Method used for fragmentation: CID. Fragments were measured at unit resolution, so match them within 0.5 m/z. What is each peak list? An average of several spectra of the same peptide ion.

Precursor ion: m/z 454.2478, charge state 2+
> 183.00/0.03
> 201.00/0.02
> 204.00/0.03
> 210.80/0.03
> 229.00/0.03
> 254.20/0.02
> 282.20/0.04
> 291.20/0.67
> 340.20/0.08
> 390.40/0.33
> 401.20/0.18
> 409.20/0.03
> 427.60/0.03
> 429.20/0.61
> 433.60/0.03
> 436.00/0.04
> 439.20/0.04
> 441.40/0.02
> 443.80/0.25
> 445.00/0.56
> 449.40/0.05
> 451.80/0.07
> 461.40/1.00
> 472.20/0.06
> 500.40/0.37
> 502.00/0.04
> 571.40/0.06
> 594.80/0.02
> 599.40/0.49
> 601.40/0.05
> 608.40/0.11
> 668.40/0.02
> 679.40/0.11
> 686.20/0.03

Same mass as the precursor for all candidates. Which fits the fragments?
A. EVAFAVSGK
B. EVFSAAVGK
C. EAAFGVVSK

It is A, EVAFAVSGK. Count of matched b and y ions: 8 for A, 5 for B and 1 for C.

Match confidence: 99%
Peak annotations: y2 = 204.00; b2 = 229.00; b3-18 = 282.20; y3 = 291.20; y7^2 = 340.20; y4 = 390.40; b4-18 = 429.20; prec-18^2 = 445.00; y5 = 461.40; b6-18 = 599.40; y6 = 608.40; y7 = 679.40